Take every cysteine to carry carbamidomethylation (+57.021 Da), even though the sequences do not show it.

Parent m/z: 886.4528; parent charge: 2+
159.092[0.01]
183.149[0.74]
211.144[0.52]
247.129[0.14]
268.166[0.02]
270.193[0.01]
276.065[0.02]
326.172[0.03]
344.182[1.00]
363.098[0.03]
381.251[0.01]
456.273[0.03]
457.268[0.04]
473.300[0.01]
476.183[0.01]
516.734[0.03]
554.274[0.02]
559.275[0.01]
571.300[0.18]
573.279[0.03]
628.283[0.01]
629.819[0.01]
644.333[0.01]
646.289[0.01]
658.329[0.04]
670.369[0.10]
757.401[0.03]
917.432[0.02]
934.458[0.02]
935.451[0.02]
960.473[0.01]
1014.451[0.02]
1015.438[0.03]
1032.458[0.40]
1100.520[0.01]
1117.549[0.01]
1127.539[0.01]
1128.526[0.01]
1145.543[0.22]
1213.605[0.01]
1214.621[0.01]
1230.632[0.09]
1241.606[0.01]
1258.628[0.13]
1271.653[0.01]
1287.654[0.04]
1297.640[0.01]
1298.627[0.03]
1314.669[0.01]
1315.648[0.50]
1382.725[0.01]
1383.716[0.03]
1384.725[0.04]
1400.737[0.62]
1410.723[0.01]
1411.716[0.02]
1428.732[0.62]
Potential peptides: {"RLWDVSCDLLGLPID": "99%"}
PTMs: only the fixed ones | Molecular formula: C79H126N20O24S | Bonds covered: 12 of 14 | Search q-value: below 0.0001 | From protein: Retinol dehydrogenase 11 (RDH11, Q8TC12) | Species: Homo sapiens
What each peak is:
immonium W	159.092
LP-28 internal	183.149
LP internal	211.144
y2	247.129
GLP internal	268.166
b2	270.193
CD internal	276.065
y3-18	326.172
y3	344.182
SCD internal	363.098
LGLP internal	381.251
b3	456.273
y4	457.268
SCDL internal	476.183
b8^2	516.734
b4-17	554.274
b4	571.300
b9^2	573.279
b10^2	629.819
b11^2	658.329
b5	670.369
b6	757.401
b7	917.432
b8-18	1014.451
b8-17	1015.438
b8	1032.458
a9	1117.549
b9-18	1127.539
b9-17	1128.526
b9	1145.543
a10	1230.632
b10-17	1241.606
b10	1258.628
a11	1287.654
b11-18	1297.640
b11-17	1298.627
b11	1315.648
a12	1400.737
b12-18	1410.723
b12-17	1411.716
b12	1428.732

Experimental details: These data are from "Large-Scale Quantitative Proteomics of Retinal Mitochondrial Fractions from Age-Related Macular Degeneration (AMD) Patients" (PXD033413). Taxon: Homo sapiens. Protein digestion was performed with trypsin. The experiment used Orbitrap Fusion Lumos as its mass spectrometer.